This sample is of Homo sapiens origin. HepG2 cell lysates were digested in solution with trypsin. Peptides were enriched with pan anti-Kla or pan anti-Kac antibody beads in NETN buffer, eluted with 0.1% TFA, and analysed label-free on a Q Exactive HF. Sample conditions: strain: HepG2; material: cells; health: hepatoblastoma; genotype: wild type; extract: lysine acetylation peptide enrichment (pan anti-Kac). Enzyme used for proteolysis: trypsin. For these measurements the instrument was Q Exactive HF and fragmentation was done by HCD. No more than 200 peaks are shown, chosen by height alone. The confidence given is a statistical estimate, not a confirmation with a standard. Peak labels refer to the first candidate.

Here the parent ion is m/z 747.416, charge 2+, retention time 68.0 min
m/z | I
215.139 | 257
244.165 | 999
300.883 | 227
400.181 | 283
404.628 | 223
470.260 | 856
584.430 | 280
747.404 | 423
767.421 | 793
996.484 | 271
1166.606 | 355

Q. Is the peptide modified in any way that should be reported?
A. Yes. Modification list: acetylation on K4.

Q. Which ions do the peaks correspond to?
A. 244.165 y2; 470.260 y4; 767.421 y7; 996.484 y9; 1166.606 y10; 215.139 b2; 400.181 int(K(+42.01)ND)

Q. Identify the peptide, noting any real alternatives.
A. {"ITIK(+42.01)NDPSLPEPK": "99%"}

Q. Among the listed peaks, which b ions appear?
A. b2.

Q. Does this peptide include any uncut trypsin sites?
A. Zero missed sites.